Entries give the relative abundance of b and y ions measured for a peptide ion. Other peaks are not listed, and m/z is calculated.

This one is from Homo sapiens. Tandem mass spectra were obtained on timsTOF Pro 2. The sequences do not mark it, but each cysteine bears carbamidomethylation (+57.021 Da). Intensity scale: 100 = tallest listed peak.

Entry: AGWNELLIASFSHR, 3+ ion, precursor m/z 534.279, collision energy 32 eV
moz=399.210 rel_int=24 annotation=y3
moz=546.278 rel_int=27 annotation=y4
moz=558.231 rel_int=22 annotation=b5
moz=633.310 rel_int=41 annotation=y5
moz=704.347 rel_int=100 annotation=y6
moz=784.399 rel_int=11 annotation=b7
moz=817.432 rel_int=94 annotation=y7
moz=930.516 rel_int=55 annotation=y8
moz=1043.600 rel_int=36 annotation=y9

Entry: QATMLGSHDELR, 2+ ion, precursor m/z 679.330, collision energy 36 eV
moz=417.246 rel_int=78 annotation=y3
moz=545.275 rel_int=100 annotation=b5
moz=756.363 rel_int=38 annotation=y6
moz=813.385 rel_int=77 annotation=y7
moz=826.388 rel_int=56 annotation=b8
moz=926.469 rel_int=41 annotation=y8
moz=1070.457 rel_int=67 annotation=b10
moz=1158.557 rel_int=73 annotation=y10

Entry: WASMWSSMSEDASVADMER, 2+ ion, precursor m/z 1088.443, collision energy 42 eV
moz=258.124 rel_int=66 annotation=b2
moz=345.156 rel_int=83 annotation=b3
moz=435.202 rel_int=75 annotation=y3
moz=476.196 rel_int=49 annotation=b4
moz=550.229 rel_int=56 annotation=y4
moz=621.266 rel_int=100 annotation=y5
moz=662.276 rel_int=70 annotation=b5
moz=720.334 rel_int=34 annotation=y6
moz=749.308 rel_int=23 annotation=b6
moz=807.367 rel_int=59 annotation=y7
moz=836.340 rel_int=79 annotation=b7
moz=878.404 rel_int=52 annotation=y8
moz=967.380 rel_int=12 annotation=b8
moz=993.431 rel_int=23 annotation=y9
moz=1122.473 rel_int=12 annotation=y10
moz=1183.455 rel_int=47 annotation=b10
moz=1209.505 rel_int=36 annotation=y11
moz=1340.546 rel_int=36 annotation=y12
moz=1369.519 rel_int=46 annotation=b12
moz=1427.578 rel_int=43 annotation=y13
moz=1514.610 rel_int=33 annotation=y14
moz=1626.656 rel_int=9 annotation=b15

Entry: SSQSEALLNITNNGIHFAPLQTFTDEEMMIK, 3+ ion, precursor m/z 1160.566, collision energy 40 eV
moz=260.197 rel_int=68 annotation=y2
moz=303.130 rel_int=77 annotation=b3
moz=390.162 rel_int=27 annotation=b4
moz=391.237 rel_int=47 annotation=y3
moz=519.205 rel_int=67 annotation=b5
moz=522.278 rel_int=48 annotation=y4
moz=590.242 rel_int=73 annotation=b6
moz=651.320 rel_int=49 annotation=y5
moz=703.326 rel_int=62 annotation=b7
moz=780.363 rel_int=42 annotation=y6
moz=791.878 rel_int=76 annotation=y13(2+)
moz=816.410 rel_int=100 annotation=b8
moz=827.397 rel_int=32 annotation=y14(2+)
moz=930.453 rel_int=31 annotation=b9
moz=949.474 rel_int=47 annotation=b18(2+)
moz=969.460 rel_int=74 annotation=y16(2+)
moz=996.438 rel_int=55 annotation=y8
moz=1043.537 rel_int=11 annotation=b10
moz=1054.513 rel_int=86 annotation=y18(2+)
moz=1054.542 rel_int=77 annotation=b20(2+)
moz=1111.535 rel_int=62 annotation=y19(2+)
moz=1118.572 rel_int=42 annotation=b21(2+)
moz=1143.506 rel_int=44 annotation=y9
moz=1168.556 rel_int=85 annotation=y20(2+)
moz=1169.095 rel_int=60 annotation=b22(2+)
moz=1219.080 rel_int=62 annotation=y21(2+)
moz=1244.554 rel_int=40 annotation=y10
moz=1258.627 rel_int=45 annotation=b12
moz=1275.622 rel_int=28 annotation=y22(2+)
moz=1293.153 rel_int=44 annotation=b24(2+)
moz=1332.643 rel_int=71 annotation=y23(2+)
moz=1372.670 rel_int=37 annotation=b13
moz=1389.186 rel_int=44 annotation=y24(2+)
moz=1445.728 rel_int=39 annotation=y25(2+)
moz=1481.246 rel_int=61 annotation=y26(2+)
moz=1542.776 rel_int=38 annotation=b15
moz=1545.767 rel_int=12 annotation=y27(2+)
moz=1653.313 rel_int=70 annotation=y29(2+)
moz=1667.292 rel_int=58 annotation=b30(2+)

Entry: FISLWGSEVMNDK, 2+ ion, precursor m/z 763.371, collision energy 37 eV
moz=261.160 rel_int=31 annotation=b2
moz=262.140 rel_int=56 annotation=y2
moz=348.192 rel_int=77 annotation=b3
moz=461.276 rel_int=100 annotation=b4
moz=507.223 rel_int=60 annotation=y4
moz=606.292 rel_int=40 annotation=y5
moz=735.334 rel_int=55 annotation=y6
moz=822.366 rel_int=14 annotation=y7
moz=879.388 rel_int=29 annotation=y8
moz=1065.467 rel_int=42 annotation=y9
moz=1265.583 rel_int=8 annotation=y11

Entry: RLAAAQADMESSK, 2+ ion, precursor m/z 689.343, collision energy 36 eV
moz=234.145 rel_int=80 annotation=y2
moz=341.230 rel_int=89 annotation=b3
moz=450.219 rel_int=56 annotation=y4
moz=581.260 rel_int=100 annotation=y5
moz=611.362 rel_int=42 annotation=b6
moz=682.399 rel_int=73 annotation=b7
moz=696.287 rel_int=72 annotation=y6
moz=767.324 rel_int=62 annotation=y7
moz=797.426 rel_int=33 annotation=b8
moz=895.383 rel_int=65 annotation=y8
moz=928.467 rel_int=9 annotation=b9
moz=966.420 rel_int=37 annotation=y9
moz=1037.457 rel_int=9 annotation=y10
moz=1057.510 rel_int=12 annotation=b10
moz=1144.542 rel_int=51 annotation=b11
moz=1231.574 rel_int=59 annotation=b12

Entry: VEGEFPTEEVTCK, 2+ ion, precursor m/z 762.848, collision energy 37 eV
moz=229.118 rel_int=63 annotation=b2
moz=286.140 rel_int=21 annotation=b3
moz=408.191 rel_int=97 annotation=y3
moz=415.182 rel_int=81 annotation=b4
moz=507.260 rel_int=26 annotation=y4
moz=562.251 rel_int=66 annotation=b5
moz=636.302 rel_int=9 annotation=y5
moz=659.304 rel_int=9 annotation=b6
moz=765.345 rel_int=39 annotation=y6
moz=866.392 rel_int=36 annotation=y7
moz=889.394 rel_int=47 annotation=b8
moz=963.445 rel_int=100 annotation=y8
moz=1018.436 rel_int=22 annotation=b9
moz=1110.514 rel_int=100 annotation=y9
moz=1239.556 rel_int=62 annotation=y10
moz=1296.578 rel_int=39 annotation=y11

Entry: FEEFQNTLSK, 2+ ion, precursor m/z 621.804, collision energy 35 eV
moz=234.145 rel_int=40 annotation=y2
moz=277.118 rel_int=100 annotation=b2
moz=347.229 rel_int=42 annotation=y3
moz=406.161 rel_int=64 annotation=b3
moz=448.277 rel_int=56 annotation=y4
moz=553.229 rel_int=20 annotation=b4
moz=562.320 rel_int=57 annotation=y5
moz=681.288 rel_int=16 annotation=b5
moz=690.378 rel_int=77 annotation=y6
moz=795.331 rel_int=18 annotation=b6
moz=837.446 rel_int=68 annotation=y7
moz=896.378 rel_int=17 annotation=b7
moz=966.489 rel_int=84 annotation=y8
moz=1009.463 rel_int=8 annotation=b8
moz=1095.532 rel_int=29 annotation=y9
moz=1096.495 rel_int=27 annotation=b9

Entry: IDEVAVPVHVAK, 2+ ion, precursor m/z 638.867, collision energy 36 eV
moz=358.161 rel_int=100 annotation=b3
moz=454.277 rel_int=90 annotation=y4
moz=650.398 rel_int=39 annotation=y6
moz=749.467 rel_int=48 annotation=y7
moz=820.504 rel_int=19 annotation=y8
moz=919.572 rel_int=34 annotation=y9
moz=1048.615 rel_int=55 annotation=y10

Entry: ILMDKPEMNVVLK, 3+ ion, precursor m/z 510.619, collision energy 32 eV
moz=260.197 rel_int=46 annotation=y2
moz=359.265 rel_int=37 annotation=y3
moz=458.334 rel_int=36 annotation=y4
moz=465.260 rel_int=100 annotation=y8(2+)
moz=529.307 rel_int=68 annotation=y9(2+)
moz=572.377 rel_int=32 annotation=y5
moz=703.417 rel_int=63 annotation=y6
moz=832.460 rel_int=15 annotation=y7
moz=929.512 rel_int=46 annotation=y8
moz=1057.607 rel_int=46 annotation=y9
moz=1172.634 rel_int=34 annotation=y10

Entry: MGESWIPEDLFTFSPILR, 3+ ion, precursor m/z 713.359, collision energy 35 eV
moz=498.340 rel_int=100 annotation=y4
moz=585.372 rel_int=69 annotation=y5
moz=591.223 rel_int=39 annotation=b5
moz=704.307 rel_int=41 annotation=b6
moz=732.440 rel_int=9 annotation=y6
moz=833.488 rel_int=67 annotation=y7
moz=980.556 rel_int=37 annotation=y8
moz=1093.641 rel_int=34 annotation=y9
moz=1158.514 rel_int=22 annotation=b10

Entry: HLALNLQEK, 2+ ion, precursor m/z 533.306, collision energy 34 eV
moz=251.150 rel_int=48 annotation=b2
moz=276.155 rel_int=68 annotation=y2
moz=322.187 rel_int=16 annotation=b3
moz=404.214 rel_int=48 annotation=y3
moz=435.271 rel_int=100 annotation=b4
moz=517.298 rel_int=20 annotation=y4
moz=549.314 rel_int=85 annotation=b5
moz=631.341 rel_int=43 annotation=y5
moz=662.398 rel_int=58 annotation=b6
moz=744.425 rel_int=34 annotation=y6
moz=790.457 rel_int=45 annotation=b7
moz=815.462 rel_int=93 annotation=y7
moz=928.546 rel_int=47 annotation=y8

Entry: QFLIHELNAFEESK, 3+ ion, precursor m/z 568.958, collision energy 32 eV
moz=234.145 rel_int=71 annotation=y2
moz=363.187 rel_int=50 annotation=y3
moz=492.230 rel_int=94 annotation=y4
moz=639.298 rel_int=55 annotation=y5
moz=658.828 rel_int=67 annotation=y11(2+)
moz=710.336 rel_int=37 annotation=y6
moz=788.904 rel_int=100 annotation=y13(2+)
moz=824.378 rel_int=74 annotation=y7